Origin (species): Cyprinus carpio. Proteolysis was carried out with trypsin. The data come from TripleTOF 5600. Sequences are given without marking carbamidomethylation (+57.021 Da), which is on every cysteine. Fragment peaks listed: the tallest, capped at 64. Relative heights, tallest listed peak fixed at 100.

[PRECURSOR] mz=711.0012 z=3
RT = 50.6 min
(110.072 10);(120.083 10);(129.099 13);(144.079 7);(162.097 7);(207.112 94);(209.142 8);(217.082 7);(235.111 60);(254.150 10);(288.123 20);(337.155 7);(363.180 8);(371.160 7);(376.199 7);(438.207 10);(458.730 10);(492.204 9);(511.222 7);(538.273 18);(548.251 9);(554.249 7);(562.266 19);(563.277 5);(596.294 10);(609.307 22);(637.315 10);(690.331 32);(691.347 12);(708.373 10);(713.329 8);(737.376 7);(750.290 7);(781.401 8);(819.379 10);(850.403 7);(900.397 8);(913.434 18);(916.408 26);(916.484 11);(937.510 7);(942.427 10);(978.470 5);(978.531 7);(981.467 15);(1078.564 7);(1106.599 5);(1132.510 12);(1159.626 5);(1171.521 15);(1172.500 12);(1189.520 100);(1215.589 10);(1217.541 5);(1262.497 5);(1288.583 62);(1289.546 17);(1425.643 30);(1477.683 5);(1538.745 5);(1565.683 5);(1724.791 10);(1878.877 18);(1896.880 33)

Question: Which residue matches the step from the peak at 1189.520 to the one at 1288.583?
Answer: Gap of 99.063 observed, consistent with residue mass 99.068 for valine (V).

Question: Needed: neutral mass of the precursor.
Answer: The calculation (m/z − 1.00728) × 3 returns 2129.982 Da.

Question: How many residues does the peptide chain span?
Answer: It contains 19 residues.

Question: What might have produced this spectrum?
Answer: SFATDAIHVGSEPEQWNSR, 0.99

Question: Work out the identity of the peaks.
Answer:
1189.52: y10
207.11: a2
1288.58: y11
235.11: b2
1896.88: y17
690.33: y5
1425.64: y12
562.27: y4
1878.88: y17-H2O
913.43: y16++
1171.52: y10-H2O
981.47: b10-H2O
1132.51: y9
1172.50: y10-NH3
819.38: y6
1724.79: y15
110.07: Imm-H
120.08: Imm-F
713.33: y12++
217.08: internal-TD
337.16: y5-NH3++
376.20: y3
1538.75: y13

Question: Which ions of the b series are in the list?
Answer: b2.

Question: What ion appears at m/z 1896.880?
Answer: It is y17 at m/z 1896.880: the last 17 residues (ATDAIHVGSEPEQWNSR), charge 1+.